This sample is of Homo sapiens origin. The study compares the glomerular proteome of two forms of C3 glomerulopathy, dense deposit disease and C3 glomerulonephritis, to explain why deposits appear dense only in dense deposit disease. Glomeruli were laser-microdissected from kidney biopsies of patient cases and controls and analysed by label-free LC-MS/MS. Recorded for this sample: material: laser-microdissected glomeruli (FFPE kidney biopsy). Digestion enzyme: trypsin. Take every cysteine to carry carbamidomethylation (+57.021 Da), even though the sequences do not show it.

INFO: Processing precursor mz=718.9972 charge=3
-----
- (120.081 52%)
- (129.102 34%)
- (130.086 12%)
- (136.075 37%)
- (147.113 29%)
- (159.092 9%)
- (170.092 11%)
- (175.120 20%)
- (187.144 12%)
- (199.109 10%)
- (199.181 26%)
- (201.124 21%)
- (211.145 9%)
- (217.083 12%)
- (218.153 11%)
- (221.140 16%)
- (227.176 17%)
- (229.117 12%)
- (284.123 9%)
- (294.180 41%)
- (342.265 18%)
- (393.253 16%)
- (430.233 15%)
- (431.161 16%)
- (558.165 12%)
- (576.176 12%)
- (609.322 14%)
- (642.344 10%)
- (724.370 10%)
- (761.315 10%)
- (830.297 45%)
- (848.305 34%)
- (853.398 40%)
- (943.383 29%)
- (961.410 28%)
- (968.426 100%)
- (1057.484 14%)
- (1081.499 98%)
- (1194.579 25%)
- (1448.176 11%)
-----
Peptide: PSMDSEGGSLLLDEDSEVFK, probability 0.99
Chemical formula: C91H143N21O37S | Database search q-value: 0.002 | Taxon: Homo sapiens | Measured neutral mass: 2153.970 Da | Order taken from the database: P1-D4, S5-S9, E14-D15, S16-E17
Labelled peaks: Imm-F = 120.081, y1-H2O = 129.102, y1-NH3 = 130.086, y1 = 147.113, internal LL-CO = 199.181, internal SL = 201.124, internal SE = 217.083, internal LL = 227.176, internal LD = 229.117, y2 = 294.180, y3 = 393.253, b4 = 431.161, y5 = 609.322, b9-H2O = 830.297, b9 = 848.305, y7 = 853.398, b10-H2O = 943.383, b10 = 961.410, y8 = 968.426, y9 = 1081.499, y10 = 1194.579